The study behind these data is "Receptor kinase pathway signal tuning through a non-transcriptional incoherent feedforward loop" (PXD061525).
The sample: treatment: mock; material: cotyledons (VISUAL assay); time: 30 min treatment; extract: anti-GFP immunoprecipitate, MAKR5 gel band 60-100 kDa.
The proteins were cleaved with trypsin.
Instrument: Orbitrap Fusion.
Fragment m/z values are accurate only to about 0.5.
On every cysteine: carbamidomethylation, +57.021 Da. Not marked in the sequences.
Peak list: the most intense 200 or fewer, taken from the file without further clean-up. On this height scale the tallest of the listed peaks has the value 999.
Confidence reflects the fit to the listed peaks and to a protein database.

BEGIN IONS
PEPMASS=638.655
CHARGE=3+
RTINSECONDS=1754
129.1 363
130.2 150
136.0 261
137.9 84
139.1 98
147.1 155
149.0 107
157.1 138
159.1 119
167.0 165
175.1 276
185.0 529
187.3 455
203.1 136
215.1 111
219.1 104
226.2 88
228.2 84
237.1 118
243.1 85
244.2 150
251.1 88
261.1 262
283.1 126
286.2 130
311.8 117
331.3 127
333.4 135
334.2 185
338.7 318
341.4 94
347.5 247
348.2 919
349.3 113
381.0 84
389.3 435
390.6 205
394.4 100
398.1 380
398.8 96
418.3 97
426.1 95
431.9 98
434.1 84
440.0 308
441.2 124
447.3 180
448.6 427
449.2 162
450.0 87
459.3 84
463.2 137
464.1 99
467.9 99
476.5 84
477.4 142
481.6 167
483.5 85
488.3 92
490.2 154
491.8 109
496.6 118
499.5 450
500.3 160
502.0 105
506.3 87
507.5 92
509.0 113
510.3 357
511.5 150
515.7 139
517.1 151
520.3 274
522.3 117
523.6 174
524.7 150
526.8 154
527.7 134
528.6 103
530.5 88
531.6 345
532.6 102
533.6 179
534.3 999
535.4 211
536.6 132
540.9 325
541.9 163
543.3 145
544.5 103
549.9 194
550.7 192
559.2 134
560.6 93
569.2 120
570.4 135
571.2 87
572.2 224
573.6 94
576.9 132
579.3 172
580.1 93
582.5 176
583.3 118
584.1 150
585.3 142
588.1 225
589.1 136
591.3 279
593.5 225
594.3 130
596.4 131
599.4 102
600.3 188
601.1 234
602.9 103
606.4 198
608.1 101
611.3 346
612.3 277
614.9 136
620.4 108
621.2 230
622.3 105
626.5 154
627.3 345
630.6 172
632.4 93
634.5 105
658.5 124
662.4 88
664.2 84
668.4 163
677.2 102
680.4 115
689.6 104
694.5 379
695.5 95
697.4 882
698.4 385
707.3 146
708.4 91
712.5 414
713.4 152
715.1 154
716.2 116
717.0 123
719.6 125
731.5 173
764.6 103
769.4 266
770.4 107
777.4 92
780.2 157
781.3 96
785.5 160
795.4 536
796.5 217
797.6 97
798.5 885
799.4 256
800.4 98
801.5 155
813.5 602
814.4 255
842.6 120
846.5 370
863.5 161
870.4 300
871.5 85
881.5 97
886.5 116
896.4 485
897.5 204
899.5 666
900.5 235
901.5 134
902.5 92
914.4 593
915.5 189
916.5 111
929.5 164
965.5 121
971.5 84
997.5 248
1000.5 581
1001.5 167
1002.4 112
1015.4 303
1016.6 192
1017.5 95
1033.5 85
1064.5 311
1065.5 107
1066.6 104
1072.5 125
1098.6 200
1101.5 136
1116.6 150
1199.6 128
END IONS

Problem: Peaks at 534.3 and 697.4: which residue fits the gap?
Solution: The gap comes to 163.1. The residue that fits is tyrosine (Y), residue mass 163.1.

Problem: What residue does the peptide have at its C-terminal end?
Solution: K, that is, lysine.

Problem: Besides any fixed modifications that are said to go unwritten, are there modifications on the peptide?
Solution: Yes, the peptide bears cyclisation to pyroglutamate on the N-terminus.

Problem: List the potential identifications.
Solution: (pyro)-QRLETTTTTTTYSVSNK (0.99)

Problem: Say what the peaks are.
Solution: y1-H2O = 129.1, y2 = 261.1, y3 = 348.2, y4 = 447.3, b9-H2O^2 = 499.5, b4 = 510.3, b4 13C = 511.5, y5 = 534.3, y5 13C = 535.4, b5 = 611.3, y6 = 697.4, y6 13C = 698.4, b6 = 712.5, b6 13C = 713.4, y7 = 798.5, y7 13C = 799.4, b7 = 813.5, b7 13C = 814.4, y8 = 899.5, y8 13C = 900.5, b8 = 914.4, b8 13C = 915.5, y9 = 1000.5, y9 13C = 1001.5, b9 = 1015.4, b9 13C = 1016.6, y10 = 1101.5, b10 = 1116.6